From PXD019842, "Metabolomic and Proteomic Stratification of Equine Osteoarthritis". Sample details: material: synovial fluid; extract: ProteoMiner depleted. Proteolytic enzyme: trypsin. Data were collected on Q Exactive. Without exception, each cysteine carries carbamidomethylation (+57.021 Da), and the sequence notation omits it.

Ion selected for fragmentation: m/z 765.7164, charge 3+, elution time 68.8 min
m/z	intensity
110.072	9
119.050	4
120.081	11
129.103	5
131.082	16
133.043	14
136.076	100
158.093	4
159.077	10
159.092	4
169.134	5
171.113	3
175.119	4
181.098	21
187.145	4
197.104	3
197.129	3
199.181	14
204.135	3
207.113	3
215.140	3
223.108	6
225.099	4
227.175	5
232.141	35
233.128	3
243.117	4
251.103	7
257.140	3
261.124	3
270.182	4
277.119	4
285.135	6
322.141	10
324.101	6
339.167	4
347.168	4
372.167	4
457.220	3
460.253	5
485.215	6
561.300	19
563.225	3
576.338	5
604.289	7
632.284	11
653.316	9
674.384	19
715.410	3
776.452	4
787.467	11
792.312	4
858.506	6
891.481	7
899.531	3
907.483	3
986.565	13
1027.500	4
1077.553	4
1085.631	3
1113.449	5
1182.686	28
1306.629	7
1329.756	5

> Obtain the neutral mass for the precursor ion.
Evaluating 3 × (m/z − 1.00728) gives 2294.127 Da.

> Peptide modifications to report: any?
No, there is none to report.

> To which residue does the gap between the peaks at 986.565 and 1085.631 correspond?
The distance between the peaks is 99.066, which fits the residue mass of valine (V), 99.068.

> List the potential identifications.
SAYCPYSHFPVGAALLTLDGR, 99%

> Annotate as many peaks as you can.
imm Y 136.076
y_2 232.141
y_12 1182.686
y_5 561.300
y_6 674.384
a_2 131.082
int LL-28 199.181
imm C(cam) 133.043
y_10 986.565
int PYSHF 632.284
imm F 120.081
y_7 787.467
b_3 322.141
b_2 159.077
imm H 110.072
int YS 251.103
y_8 858.506
int PYSH 485.215
int YS-28 223.108
int YC 324.101
int HF 285.135
b_9 1113.449
int PV-28 169.134
y_4 460.253
int LL 227.175
y_13 1329.756
y_1 175.119
int SH 225.099
int LT-28 187.145
int SHF 372.167
y_3 347.168
y_1-17 158.093
int HF-28 257.140
y_11 1085.631
int PY-28 233.128
y_17^2+ 907.483
int PY 261.124
int PV 197.129
int SH-28 197.104
int LT 215.140

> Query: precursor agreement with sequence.
With a calculated m/z of 765.7124, the error comes to +5.2 ppm.

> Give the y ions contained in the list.
y1, y2, y3, y4, y5, y6, y7, y8, y10, y11, y12, y13 and y17.